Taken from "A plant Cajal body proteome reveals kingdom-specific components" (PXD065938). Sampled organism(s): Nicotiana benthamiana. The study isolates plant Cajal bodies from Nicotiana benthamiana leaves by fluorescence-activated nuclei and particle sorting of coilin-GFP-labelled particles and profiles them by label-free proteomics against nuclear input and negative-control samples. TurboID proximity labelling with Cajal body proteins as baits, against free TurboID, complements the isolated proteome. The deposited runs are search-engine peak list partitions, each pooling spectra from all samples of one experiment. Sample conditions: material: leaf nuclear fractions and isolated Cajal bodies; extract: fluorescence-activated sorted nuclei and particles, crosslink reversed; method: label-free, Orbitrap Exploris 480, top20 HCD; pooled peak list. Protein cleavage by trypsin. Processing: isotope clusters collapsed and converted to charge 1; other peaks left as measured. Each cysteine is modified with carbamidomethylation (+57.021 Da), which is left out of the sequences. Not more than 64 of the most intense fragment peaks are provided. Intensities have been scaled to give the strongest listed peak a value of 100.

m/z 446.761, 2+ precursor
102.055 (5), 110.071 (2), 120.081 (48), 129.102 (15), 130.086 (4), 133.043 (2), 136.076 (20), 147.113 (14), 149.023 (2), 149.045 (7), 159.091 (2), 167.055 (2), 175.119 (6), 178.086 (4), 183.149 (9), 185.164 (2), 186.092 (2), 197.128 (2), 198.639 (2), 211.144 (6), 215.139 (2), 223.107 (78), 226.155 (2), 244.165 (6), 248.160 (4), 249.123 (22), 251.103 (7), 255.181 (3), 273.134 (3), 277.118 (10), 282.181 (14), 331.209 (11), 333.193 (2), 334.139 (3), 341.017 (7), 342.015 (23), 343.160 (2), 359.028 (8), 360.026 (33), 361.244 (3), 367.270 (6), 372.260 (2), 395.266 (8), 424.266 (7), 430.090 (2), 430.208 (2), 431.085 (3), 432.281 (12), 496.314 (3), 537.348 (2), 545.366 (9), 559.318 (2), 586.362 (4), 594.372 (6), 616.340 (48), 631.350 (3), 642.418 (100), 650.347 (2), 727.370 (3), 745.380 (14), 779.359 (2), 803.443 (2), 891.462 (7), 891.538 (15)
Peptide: SYPLAITK, 0.99
Modified residues: none
Explained intensity: 44%
Bonds covered: 6 of 7
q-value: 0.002
Residues whose order the peaks leave open: S1-Y2
Peaks accounted for:
102.055 5 unassigned
110.071 2 unassigned
120.081 48 unassigned
129.102 15 y1-H2O+
130.086 4 y1-NH3+
133.043 2 unassigned
136.076 20 imm Y
147.113 14 y1+
149.023 2 unassigned
149.045 7 unassigned
159.091 2 unassigned
167.055 2 unassigned
175.119 6 unassigned
178.086 4 unassigned
183.149 9 unassigned
185.164 2 unassigned
186.092 2 unassigned
197.128 2 unassigned
198.639 2 unassigned
211.144 6 unassigned
215.139 2 unassigned
223.107 78 a2+
226.155 2 unassigned
244.165 6 unassigned
248.160 4 y2+
249.123 22 unassigned
251.103 7 b2+
255.181 3 unassigned
273.134 3 unassigned
277.118 10 unassigned
282.181 14 PLA internal
331.209 11 unassigned
333.193 2 unassigned
334.139 3 unassigned
341.017 7 unassigned
342.015 23 unassigned
343.160 2 unassigned
359.028 8 unassigned
360.026 33 unassigned
361.244 3 y3+
367.270 6 unassigned
372.260 2 unassigned
395.266 8 PLAI internal
424.266 7 unassigned
430.090 2 unassigned
430.208 2 unassigned
431.085 3 unassigned
432.281 12 y4+
496.314 3 PLAIT internal
537.348 2 unassigned
545.366 9 y5+
559.318 2 unassigned
586.362 4 unassigned
594.372 6 unassigned
616.340 48 unassigned
631.350 3 unassigned
642.418 100 y6+
650.347 2 unassigned
727.370 3 unassigned
745.380 14 unassigned
779.359 2 unassigned
803.443 2 unassigned
891.462 7 unassigned
891.538 15 unassigned